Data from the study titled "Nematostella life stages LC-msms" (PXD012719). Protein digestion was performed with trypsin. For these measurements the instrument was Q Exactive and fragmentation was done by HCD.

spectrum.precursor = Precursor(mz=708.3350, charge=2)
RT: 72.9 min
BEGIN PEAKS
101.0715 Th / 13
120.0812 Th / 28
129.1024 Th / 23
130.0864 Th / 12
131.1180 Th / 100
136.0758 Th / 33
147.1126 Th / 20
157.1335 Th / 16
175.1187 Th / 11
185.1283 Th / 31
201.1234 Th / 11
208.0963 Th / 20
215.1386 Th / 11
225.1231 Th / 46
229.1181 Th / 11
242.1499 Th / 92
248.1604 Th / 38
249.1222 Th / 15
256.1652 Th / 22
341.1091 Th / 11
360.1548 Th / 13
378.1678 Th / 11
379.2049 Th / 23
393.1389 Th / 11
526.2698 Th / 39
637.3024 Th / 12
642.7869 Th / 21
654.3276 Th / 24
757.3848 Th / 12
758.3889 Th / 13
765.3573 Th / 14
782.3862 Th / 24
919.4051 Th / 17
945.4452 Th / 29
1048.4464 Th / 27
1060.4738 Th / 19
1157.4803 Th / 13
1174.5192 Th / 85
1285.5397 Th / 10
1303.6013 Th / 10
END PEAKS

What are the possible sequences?
LQNDYQQFMTK (0.99)

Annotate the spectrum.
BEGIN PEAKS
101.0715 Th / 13 Imm-Q
120.0812 Th / 28 Imm-F
129.1024 Th / 23 y1-H2O
130.0864 Th / 12 y1-NH3
131.1180 Th / 100 n/a
136.0758 Th / 33 Imm-Y
147.1126 Th / 20 y1
157.1335 Th / 16 n/a
175.1187 Th / 11 n/a
185.1283 Th / 31 n/a
201.1234 Th / 11 n/a
208.0963 Th / 20 n/a
215.1386 Th / 11 n/a
225.1231 Th / 46 b2-NH3
229.1181 Th / 11 n/a
242.1499 Th / 92 b2
248.1604 Th / 38 y2
249.1222 Th / 15 n/a
256.1652 Th / 22 n/a
341.1091 Th / 11 n/a
360.1548 Th / 13 n/a
378.1678 Th / 11 n/a
379.2049 Th / 23 y3
393.1389 Th / 11 int NDY
526.2698 Th / 39 y4
637.3024 Th / 12 y5-NH3
642.7869 Th / 21 y10-H2O++
654.3276 Th / 24 y5
757.3848 Th / 12 n/a
758.3889 Th / 13 n/a
765.3573 Th / 14 y6-NH3
782.3862 Th / 24 y6
919.4051 Th / 17 n/a
945.4452 Th / 29 y7
1048.4464 Th / 27 n/a
1060.4738 Th / 19 y8
1157.4803 Th / 13 n/a
1174.5192 Th / 85 y9
1285.5397 Th / 10 y10-NH3
1303.6013 Th / 10 n/a
END PEAKS